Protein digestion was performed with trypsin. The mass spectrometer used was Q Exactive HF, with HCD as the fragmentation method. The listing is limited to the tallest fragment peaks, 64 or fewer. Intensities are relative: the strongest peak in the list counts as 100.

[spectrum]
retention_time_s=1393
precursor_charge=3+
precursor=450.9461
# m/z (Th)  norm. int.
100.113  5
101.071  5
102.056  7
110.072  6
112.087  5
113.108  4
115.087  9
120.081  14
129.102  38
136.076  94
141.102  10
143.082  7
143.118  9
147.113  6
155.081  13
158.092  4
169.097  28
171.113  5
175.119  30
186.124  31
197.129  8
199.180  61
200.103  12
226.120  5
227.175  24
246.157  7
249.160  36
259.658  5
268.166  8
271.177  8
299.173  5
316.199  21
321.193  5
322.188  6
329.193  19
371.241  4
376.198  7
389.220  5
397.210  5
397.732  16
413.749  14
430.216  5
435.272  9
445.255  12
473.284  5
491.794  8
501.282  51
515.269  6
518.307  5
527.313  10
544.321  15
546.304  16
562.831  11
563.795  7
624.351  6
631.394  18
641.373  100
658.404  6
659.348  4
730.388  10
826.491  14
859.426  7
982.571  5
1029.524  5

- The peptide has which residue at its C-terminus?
  That is arginine (R).

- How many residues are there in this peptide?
  14 residues.

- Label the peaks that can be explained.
  * 175.12 = y1 +R
* 246.16 = y2 +A
* 473.28 = y5 +GLG
* 544.32 = y6 +A
* 641.37 = y7 +P
* 321.19 = y7++
* 826.49 = y8 +K(cam)
* 413.75 = y8++
* 491.79 = y10++ +GV
* 527.31 = y11++ +A
* 562.83 = y12++ +A
* 227.18 = b2 +LL
* 158.09 = y1-NH3
* 624.35 = y7-NH3
* 199.18 = a2
* 200.10 = internal AAG
* 226.12 = internal PAG
* 299.17 = internal AAGV
* 112.09 = imm R-NH3

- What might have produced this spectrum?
  LLAAGVK(cam)PAGLGAR
Probability correct: 90%

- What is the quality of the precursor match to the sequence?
  From the calculated m/z, 450.9454, an error of +1.6 ppm follows.